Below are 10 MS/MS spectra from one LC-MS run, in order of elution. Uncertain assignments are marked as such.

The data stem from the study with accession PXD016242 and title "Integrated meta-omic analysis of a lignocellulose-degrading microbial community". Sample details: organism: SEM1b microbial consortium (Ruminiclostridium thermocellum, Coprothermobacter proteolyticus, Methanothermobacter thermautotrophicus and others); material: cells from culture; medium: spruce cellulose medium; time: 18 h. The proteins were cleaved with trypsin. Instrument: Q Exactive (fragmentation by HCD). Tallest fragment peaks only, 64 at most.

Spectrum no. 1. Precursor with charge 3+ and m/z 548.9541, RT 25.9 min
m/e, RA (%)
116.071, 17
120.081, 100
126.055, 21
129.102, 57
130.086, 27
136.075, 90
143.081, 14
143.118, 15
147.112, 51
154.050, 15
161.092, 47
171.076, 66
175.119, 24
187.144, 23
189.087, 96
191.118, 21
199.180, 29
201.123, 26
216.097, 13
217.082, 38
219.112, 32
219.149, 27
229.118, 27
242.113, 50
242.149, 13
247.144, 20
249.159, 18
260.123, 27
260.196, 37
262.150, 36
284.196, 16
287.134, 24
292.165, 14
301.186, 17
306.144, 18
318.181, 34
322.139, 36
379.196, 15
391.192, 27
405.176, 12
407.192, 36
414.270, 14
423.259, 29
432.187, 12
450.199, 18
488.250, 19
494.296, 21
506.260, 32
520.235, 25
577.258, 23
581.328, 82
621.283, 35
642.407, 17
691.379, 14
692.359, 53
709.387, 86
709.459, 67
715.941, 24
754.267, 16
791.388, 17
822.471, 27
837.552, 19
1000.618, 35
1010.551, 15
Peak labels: 147.11 (y1 +K) | 260.20 (y2 +I) | 423.26 (y3 +Y) | 494.30 (y4 +A) | 581.33 (y5 +S) | 709.39 (y6 +Q) | 822.47 (y7 +L) | 1010.55 (y9 +ST) | 189.09 (b2 +TS) | 260.12 (b3 +A) | 407.19 (b4 +F) | 506.26 (b5 +V) | 129.10 (y1-H2O) | 130.09 (y1-NH3) | 691.38 (y6-H2O) | 692.36 (y6-NH3) | 171.08 (b2-H2O) | 242.11 (b3-H2O) | 488.25 (b5-H2O) | 161.09 (a2) | 379.20 (a4) | 191.12 (internal AF-CO) | 201.12 (internal VE-CO) | 216.10 (internal QS) | 217.08 (internal ES) | 219.11 (internal AF) | 219.15 (internal FV-CO) | 229.12 (internal VE) | 242.15 (internal LQ) | 247.14 (internal FV) | 287.13 (internal QSA) | 306.14 (internal SAF) | 318.18 (internal AFV) | 322.14 (internal SAY) | 450.20 (internal QSAY) | 120.08 (imm(F)) | 136.08 (imm(Y))
Assignment: TSAFVESTLQSAYIK (99%)
Modified residues: none
Formula: C74H117N17O25
Cleavages seen: 12 of 14
Protein match: Extracellular solute-binding protein family 1 (Cthe_1020, A3DE73)
Taxon: Acetivibrio thermocellus

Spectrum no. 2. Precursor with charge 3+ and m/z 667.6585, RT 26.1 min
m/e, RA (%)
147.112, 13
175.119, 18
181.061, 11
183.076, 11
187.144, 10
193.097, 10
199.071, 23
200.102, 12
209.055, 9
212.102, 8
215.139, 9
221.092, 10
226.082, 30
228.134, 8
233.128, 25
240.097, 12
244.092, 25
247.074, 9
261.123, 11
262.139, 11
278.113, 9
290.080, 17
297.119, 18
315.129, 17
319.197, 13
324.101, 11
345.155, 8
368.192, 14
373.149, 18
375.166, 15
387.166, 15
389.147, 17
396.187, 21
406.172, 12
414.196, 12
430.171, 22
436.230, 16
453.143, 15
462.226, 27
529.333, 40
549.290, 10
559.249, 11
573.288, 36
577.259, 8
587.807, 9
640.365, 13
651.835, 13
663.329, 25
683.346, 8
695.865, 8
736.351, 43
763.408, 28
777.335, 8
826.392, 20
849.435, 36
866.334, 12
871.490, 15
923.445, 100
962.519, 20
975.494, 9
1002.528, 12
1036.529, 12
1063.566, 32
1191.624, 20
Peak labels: 175.12 (y1 +R) | 436.23 (y3 +W[Trp->Kynurenin]A) | 573.29 (y4 +H) | 736.35 (y5 +Y) | 849.44 (y6 +L) | 962.52 (y7 +L) | 1063.57 (y8 +T) | 1191.62 (y9 +Q) | 695.87 (y11 2+ +AQ) | 244.09 (b2 +EN) | 587.81 (y9-NH3 2+) | 651.84 (y10-NH3 2+) | 226.08 (b2-H2O) | 373.15 (b3-H2O) | 430.17 (b4-H2O)
Assignment: ENFGYAQQTLLYHW[Trp->Kynurenin]AR (90%)
Modified residues: oxidation to kynurenine on W14
Formula: C92H129N25O26
Cleavages seen: 10 of 15
Protein match: F420-non-reducing hydrogenase subunit A (mvhA, Q50783)
Taxon: Methanothermobacter thermautotrophicus

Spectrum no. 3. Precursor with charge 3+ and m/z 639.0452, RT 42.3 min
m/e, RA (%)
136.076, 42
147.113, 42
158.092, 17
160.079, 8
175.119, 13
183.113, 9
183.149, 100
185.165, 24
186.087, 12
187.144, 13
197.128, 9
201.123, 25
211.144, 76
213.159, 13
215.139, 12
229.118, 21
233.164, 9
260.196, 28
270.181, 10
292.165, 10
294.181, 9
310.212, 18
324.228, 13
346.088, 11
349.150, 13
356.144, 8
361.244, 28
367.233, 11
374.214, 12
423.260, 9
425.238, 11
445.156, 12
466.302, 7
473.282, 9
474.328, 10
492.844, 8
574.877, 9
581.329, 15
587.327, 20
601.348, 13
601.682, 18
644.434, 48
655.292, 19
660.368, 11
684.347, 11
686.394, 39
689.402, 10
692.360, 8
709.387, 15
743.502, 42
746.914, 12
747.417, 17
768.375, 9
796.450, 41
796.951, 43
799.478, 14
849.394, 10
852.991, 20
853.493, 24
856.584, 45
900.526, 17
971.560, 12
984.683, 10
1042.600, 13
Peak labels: 147.11 (y1 +K) | 260.20 (y2 +I) | 361.24 (y3 +T) | 474.33 (y4 +I) | 644.43 (y6 +GL) | 689.40 (y12 2+) | 746.91 (y13 2+ +D) | 796.45 (y14 2+ +V) | 852.99 (y15 2+ +L) | 601.35 (y16 3+ +P) | 211.14 (b2 +LP) | 324.23 (b3 +L) | 183.15 (a2) | 310.21 (internal PLV) | 425.24 (internal PLVD) | 445.16 (internal DE[Methyl]EG) | 136.08 (imm(Y)) | 601.68 (y16 3+ isotope) | 747.42 (y13 2+ isotope) | 796.95 (y14 2+ isotope) | 853.49 (y15 2+ isotope)
Assignment: LPLVDE[Methyl]EGYLKGLITIK (35%); or LPLVDEE[Methyl]GYLKGLITIK (35%); or LPLVDEEGYLK[Methyl]GLITIK (10%); or LPLVD[Methyl]EEGYLKGLITIK (10%)
These differ only in where the modification sits.
Protein match: Inosine-5'-monophosphate dehydrogenase (guaB, B5Y6U0)
Taxon: Coprothermobacter proteolyticus

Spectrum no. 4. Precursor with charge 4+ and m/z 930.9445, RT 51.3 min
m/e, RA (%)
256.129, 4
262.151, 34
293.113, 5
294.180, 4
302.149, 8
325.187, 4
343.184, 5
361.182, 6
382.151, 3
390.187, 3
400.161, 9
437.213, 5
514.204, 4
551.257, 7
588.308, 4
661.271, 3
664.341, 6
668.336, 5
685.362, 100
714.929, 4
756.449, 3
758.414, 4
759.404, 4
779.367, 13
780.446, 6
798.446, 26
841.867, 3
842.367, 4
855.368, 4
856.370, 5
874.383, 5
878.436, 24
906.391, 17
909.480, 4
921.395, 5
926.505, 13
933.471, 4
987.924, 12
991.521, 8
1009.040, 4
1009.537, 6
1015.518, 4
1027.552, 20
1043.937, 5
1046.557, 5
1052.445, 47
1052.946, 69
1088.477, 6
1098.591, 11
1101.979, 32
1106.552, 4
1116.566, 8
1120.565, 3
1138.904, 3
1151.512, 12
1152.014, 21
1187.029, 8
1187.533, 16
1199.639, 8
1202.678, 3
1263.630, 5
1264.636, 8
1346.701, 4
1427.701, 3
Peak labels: 361.18 (y3 +EGR) | 588.31 (y5 +NI) | 685.36 (y6 +P) | 343.18 (y6 2+) | 798.45 (y7 +I) | 926.51 (y8 +Q) | 1027.55 (y9 +T) | 1098.59 (y10 +A) | 1199.64 (y11 +T) | 1346.70 (y12 +F) | 400.16 (b3 +DFH) | 514.20 (b4 +N) | 661.27 (b5 +F) | 874.38 (b7 +NV) | 841.87 (b13 2+) | 906.39 (b14 2+ +E) | 987.92 (b15 2+ +Y) | 1052.45 (b16 2+ +E) | 1101.98 (b17 2+ +V) | 1151.51 (b18 2+ +V) | 1187.03 (b19 2+ +A) | 668.34 (y6-NH3) | 909.48 (y8-NH3) | 1009.54 (y9-H2O) | 382.15 (b3-H2O) | 856.37 (b7-H2O) | 1043.94 (b16-NH3 2+) | 293.11 (internal EY) | 325.19 (internal IPN) | 842.37 (b13 2+ isotope) | 1052.95 (b16 2+ isotope) | 1152.01 (b18 2+ isotope) | 1187.53 (b19 2+ isotope)
Assignment: DFHNFNVFFRDNEEYEVVAFTATQIPNIEGR as its M+2 isotope (99%)
Modified residues: none
Formula: C169H240N44O52
Cleavages seen: 19 of 30
Protein match: CobW/HypB/UreG nucleotide-binding domain-containing protein (COPRO5265_1089, B5Y9F3)
Taxon: Coprothermobacter proteolyticus

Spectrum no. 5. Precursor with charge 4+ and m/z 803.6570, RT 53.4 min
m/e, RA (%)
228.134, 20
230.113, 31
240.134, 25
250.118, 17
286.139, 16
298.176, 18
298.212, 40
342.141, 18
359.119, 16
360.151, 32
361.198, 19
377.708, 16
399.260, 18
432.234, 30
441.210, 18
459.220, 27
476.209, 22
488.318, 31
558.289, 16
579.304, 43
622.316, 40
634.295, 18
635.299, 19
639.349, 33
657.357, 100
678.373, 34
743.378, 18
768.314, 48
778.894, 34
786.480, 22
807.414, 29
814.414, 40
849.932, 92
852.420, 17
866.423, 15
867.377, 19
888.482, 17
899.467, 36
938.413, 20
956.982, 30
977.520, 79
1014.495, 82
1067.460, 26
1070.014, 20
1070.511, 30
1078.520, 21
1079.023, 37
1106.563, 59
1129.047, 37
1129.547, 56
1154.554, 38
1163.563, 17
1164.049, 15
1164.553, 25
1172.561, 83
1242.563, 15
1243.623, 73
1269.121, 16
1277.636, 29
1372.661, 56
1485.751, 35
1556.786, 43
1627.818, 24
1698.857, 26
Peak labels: 361.20 (y2 +WR) | 432.23 (y3 +A) | 579.30 (y4 +F) | 678.37 (y5 +V) | 807.41 (y6 +E) | 977.52 (y8 +GL) | 1106.56 (y9 +E) | 1243.62 (y10 +H) | 622.32 (y10 2+) | 1372.66 (y11 +E) | 1485.75 (y12 +L) | 743.38 (y12 2+) | 1556.79 (y13 +A) | 778.89 (y13 2+) | 1627.82 (y14 +A) | 814.41 (y14 2+) | 1698.86 (y15 +A) | 849.93 (y15 2+) | 899.47 (y16 2+ +V) | 956.98 (y17 2+ +D) | 1014.50 (y18 2+ +D) | 1078.52 (y19 2+ +Q) | 1129.05 (y20 2+ +T) | 1172.56 (y21 2+ +S) | 1277.64 (y23 2+ +PL) | 298.21 (b3 +VVV) | 399.26 (b4 +T) | 657.36 (b7 +GSN) | 1070.01 (y19-NH3 2+) | 1163.56 (y21-H2O 2+) | 1164.05 (y21-NH3 2+) | 1269.12 (y23-NH3 2+) | 639.35 (b7-H2O) | 230.11 (internal TQ) | 286.14 (internal DVA) | 298.18 (internal PLS) | 359.12 (internal QDD) | 360.15 (internal TGSN) | 1070.51 (y19-NH3 2+ isotope) | 1079.02 (y19 2+ isotope) | 1129.55 (y20 2+ isotope) | 1164.55 (y21-NH3 2+ isotope)
Assignment: VVVTGSNPLSTQDDVAAALEHEGLEVFAWR as its M+1 isotope (99%)
Modified residues: none
Formula: C142H220N38O47
Cleavages seen: 22 of 29
Protein match: Adenosylhomocysteinase (ahcY, B5Y6W7)
Taxon: Coprothermobacter proteolyticus

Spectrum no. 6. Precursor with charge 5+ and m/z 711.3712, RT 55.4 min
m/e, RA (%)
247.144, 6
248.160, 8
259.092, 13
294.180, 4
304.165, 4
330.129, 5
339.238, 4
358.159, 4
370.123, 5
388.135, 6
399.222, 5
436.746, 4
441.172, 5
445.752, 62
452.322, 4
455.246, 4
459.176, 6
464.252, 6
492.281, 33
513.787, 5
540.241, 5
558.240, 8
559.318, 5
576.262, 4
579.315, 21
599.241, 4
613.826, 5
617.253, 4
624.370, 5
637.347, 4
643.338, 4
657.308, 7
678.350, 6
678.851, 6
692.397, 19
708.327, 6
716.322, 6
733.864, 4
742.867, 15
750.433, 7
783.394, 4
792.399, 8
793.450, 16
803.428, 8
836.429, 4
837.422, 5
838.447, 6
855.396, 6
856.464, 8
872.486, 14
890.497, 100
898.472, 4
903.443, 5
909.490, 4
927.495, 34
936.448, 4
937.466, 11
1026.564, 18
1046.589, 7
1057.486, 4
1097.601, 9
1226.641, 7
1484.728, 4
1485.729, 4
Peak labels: 248.16 (y2 +TK) | 492.28 (y4 +PF) | 579.32 (y5 +S) | 692.40 (y6 +L) | 793.45 (y7 +T) | 890.50 (y8 +P) | 445.75 (y8 2+) | 1046.59 (y10 +GV) | 339.24 (b3 +KPL) | 452.32 (b4 +L) | 624.37 (b6 +GD) | 856.46 (b8 +MT) | 927.50 (b9 +A) | 464.25 (b9 2+) | 1026.56 (b10 +V) | 513.79 (b10 2+) | 1097.60 (b11 +A) | 1226.64 (b12 +E) | 613.83 (b12 2+) | 678.35 (b13 2+ +E) | 1484.73 (b14 +E) | 742.87 (b14 2+) | 792.40 (b15 2+ +V) | 872.49 (y8-H2O) | 436.75 (y8-H2O 2+) | 637.35 (y13-H2O 2+) | 838.45 (b8-H2O) | 909.49 (b9-H2O) | 455.25 (b9-H2O 2+) | 733.86 (b14-H2O 2+) | 783.39 (b15-H2O 2+) | 247.14 (internal VF) | 259.09 (internal EE) | 330.13 (internal AEE) | 358.16 (internal EEV) | 370.12 (internal EEE-H2O) | 388.14 (internal EEE) | 399.22 (internal LLGD) | 678.85 (b13 2+ isotope) | 1485.73 (b14 isotope)
Assignment: KPLLGDMTAVAEEEVVFVSASSGSTGVPTLSPFTK as its M+1 isotope (99%)
Modified residues: none
Formula: C158H255N37O53S
Cleavages seen: 18 of 34
Protein match: Phenylacetate--CoA ligase (Cthe_2792, A3DJ62)
Taxon: Acetivibrio thermocellus

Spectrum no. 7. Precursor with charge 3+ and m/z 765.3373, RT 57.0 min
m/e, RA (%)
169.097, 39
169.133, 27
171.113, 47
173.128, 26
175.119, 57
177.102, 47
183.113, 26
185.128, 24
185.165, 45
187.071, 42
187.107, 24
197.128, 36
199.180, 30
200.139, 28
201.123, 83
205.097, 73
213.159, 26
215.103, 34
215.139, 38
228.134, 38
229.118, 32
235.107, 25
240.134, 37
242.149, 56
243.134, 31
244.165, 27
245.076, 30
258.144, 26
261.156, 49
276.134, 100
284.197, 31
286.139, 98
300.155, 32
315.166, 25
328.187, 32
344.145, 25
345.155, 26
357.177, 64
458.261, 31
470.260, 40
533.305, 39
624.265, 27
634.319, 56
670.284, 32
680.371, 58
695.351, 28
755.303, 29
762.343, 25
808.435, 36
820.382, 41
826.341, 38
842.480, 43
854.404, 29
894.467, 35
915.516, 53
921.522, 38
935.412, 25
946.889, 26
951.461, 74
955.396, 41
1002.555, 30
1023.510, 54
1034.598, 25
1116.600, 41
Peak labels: 261.16 (y3 +GGK) | 634.32 (y6 +PFE) | 820.38 (y8 +GE) | 935.41 (y9 +D) | 955.40 (y17 2+) | 286.14 (b3 +GDI) | 187.11 (y2-NH3) | 946.89 (y17-NH3 2+) | 258.14 (a3)
Assignment: GDIVDIDFEGFIDGEPFEGGK plus a potassium ion in place of a proton (+37.956 Da), site not determined (40%)

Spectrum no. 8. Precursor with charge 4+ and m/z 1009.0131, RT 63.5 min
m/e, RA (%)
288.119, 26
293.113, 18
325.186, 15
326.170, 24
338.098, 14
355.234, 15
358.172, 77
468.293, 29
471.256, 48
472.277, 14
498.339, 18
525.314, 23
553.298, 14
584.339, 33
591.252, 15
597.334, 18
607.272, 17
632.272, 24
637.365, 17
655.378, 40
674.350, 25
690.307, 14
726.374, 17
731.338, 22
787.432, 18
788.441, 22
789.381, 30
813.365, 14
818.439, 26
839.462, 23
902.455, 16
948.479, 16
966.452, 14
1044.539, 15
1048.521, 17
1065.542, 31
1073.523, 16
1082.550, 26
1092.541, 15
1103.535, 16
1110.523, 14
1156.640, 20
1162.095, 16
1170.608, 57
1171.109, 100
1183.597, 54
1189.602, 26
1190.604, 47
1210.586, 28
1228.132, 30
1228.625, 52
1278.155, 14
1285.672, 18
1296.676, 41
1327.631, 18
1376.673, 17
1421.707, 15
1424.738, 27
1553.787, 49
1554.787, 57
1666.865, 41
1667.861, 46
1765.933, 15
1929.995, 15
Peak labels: 468.29 (y4) | 597.33 (y5 +E) | 726.37 (y6 +E) | 839.46 (y7 +L) | 1082.55 (y9 +NE) | 1183.60 (y10 +T) | 1296.68 (y11 +L) | 1424.74 (y12 +Q) | 1553.79 (y13 +E) | 1666.87 (y14 +I) | 1765.93 (y15 +V) | 1065.54 (y19 2+) | 1170.61 (y21 2+ +PL) | 1228.13 (y22 2+ +D) | 358.17 (b3 +TQQ) | 471.26 (b4 +I) | 584.34 (b5 +L) | 655.38 (b6 +A) | 818.44 (b7 +Y) | 1190.60 (b11) | 1376.67 (b13 +AD) | 1162.10 (y21-NH3 2+) | 637.37 (b6-H2O) | 1073.52 (b10-H2O) | 288.12 (internal ADT) | 293.11 (internal YE) | 325.19 (internal PLGG) | 326.17 (internal DPL) | 355.23 (internal QIL) | 1171.11 (y21 2+ isotope) | 1228.63 (y22 2+ isotope) | 1554.79 (y13 isotope) | 1667.86 (y14 isotope)
Assignment: TQQILAYESGVADTVDPLGGSYVIEQLTNELEEHIAK as its M+2 isotope (99%)
Modified residues: none
Formula: C177H280N44O63
Cleavages seen: 21 of 36
Protein match: Methylmalonyl-CoA mutase, N-domain/subunit (sbm, B5Y8Z8)
Taxon: Coprothermobacter proteolyticus

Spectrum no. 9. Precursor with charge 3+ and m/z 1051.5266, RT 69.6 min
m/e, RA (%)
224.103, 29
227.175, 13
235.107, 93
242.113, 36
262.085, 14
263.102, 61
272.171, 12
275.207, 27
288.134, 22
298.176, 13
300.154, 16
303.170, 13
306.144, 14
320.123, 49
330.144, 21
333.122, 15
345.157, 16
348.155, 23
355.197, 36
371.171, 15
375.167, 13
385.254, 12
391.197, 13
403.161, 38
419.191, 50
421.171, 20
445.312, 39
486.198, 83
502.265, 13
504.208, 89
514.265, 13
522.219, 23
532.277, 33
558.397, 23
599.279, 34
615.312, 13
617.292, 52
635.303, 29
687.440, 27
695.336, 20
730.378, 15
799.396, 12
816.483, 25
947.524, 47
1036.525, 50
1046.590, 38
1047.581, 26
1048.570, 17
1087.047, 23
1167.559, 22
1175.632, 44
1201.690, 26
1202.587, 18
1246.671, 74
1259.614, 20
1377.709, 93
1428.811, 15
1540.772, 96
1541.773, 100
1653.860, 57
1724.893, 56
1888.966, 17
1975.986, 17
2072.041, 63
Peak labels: 275.21 (y2 +KK) | 445.31 (y4 +GI) | 558.40 (y5 +L) | 687.44 (y6 +E) | 816.48 (y7 +E) | 947.52 (y8 +M) | 1046.59 (y9 +V) | 1175.63 (y10 +E) | 1246.67 (y11 +A) | 1377.71 (y12 +M) | 1540.77 (y13 +Y) | 1653.86 (y14 +L) | 1724.89 (y15 +A) | 2072.04 (y18 +PSY) | 1036.53 (y18 2+) | 1087.05 (y19 2+ +T) | 1202.59 (y21 2+ +AC[Carbamidomethyl]) | 263.10 (b2 +DF) | 320.12 (b3 +G) | 421.17 (b4 +T) | 522.22 (b5 +T) | 635.30 (b6 +I) | 403.16 (b4-H2O) | 504.21 (b5-H2O) | 617.29 (b6-H2O) | 730.38 (b7-H2O) | 235.11 (a2) | 227.18 (internal IL) | 262.09 (internal C[Carbamidomethyl]T) | 288.13 (internal FGT-H2O) | 300.15 (internal AEV) | 306.14 (internal FGT) | 330.14 (internal PSY-H2O) | 333.12 (internal AC[Carbamidomethyl]T) | 345.16 (internal LAC[Carbamidomethyl]) | 348.16 (internal PSY) | 419.19 (internal PSYA) | 532.28 (internal PSYAL) | 695.34 (internal PSYALY) | 1541.77 (y13 isotope)
Assignment: DFGTTILAC[Carbamidomethyl]TPSYALYMAEVMEELGIKK as its M+1 isotope (90%)
Modified residues: carbamidomethylation on C9
Formula: C141H223N31O44S3
Cleavages seen: 21 of 27
Protein match: Phenylacetate-coenzyme A ligase (Cthe_0615, A3DD21)
Taxon: Acetivibrio thermocellus

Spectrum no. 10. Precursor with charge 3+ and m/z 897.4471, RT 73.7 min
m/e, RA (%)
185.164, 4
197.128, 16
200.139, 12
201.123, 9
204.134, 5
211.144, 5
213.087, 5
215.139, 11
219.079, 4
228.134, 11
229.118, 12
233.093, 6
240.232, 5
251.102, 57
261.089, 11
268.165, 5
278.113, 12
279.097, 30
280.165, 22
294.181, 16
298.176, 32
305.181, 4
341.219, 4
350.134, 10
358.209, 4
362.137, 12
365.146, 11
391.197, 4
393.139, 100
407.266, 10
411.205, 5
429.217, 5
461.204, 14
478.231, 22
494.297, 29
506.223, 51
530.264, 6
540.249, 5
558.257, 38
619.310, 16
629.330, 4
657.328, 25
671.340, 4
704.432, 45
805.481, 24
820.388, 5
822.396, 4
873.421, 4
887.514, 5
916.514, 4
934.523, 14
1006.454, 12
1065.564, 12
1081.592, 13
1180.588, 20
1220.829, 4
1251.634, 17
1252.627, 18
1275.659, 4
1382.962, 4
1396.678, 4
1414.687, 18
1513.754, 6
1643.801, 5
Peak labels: 294.18 (y2 +FK) | 407.27 (y3 +L) | 204.13 (y3 2+) | 494.30 (y4 +S) | 704.43 (y6 +PI) | 805.48 (y7 +T) | 934.52 (y8 +E) | 1065.56 (y9 +M) | 1180.59 (y10 +D) | 1251.63 (y11 +A) | 1414.69 (y12 +Y) | 1513.75 (y13 +V) | 279.10 (b2 +DY) | 393.14 (b3 +N) | 506.22 (b4 +I) | 619.31 (b5 +I) | 916.51 (y8-H2O) | 1396.68 (y12-H2O) | 261.09 (b2-H2O) | 251.10 (a2) | 365.15 (a3) | 478.23 (a4) | 197.13 (internal PV) | 200.14 (internal NI-CO) | 201.12 (internal VT) | 211.14 (internal IP) | 228.13 (internal NI) | 229.12 (internal EV) | 233.09 (internal TM) | 278.11 (internal YN) | 280.17 (internal PVT-H2O) | 298.18 (internal PVT) | 341.22 (internal NII) | 350.13 (internal YAD) | 362.14 (internal TME) | 391.20 (internal YNI) | 429.22 (internal PVTM) | 461.20 (internal VTME) | 558.26 (internal PVTME) | 657.33 (internal PVTMEV) | 1252.63 (y11 isotope)
Assignment: DYNIIPVTMEVYADMETPISLFK as its M+1 isotope (99%)
Modified residues: none
Formula: C123H189N25O38S2
Cleavages seen: 15 of 22
Protein match: Anthranilate synthase component 1 (trpE, A3DDT0)
Taxon: Acetivibrio thermocellus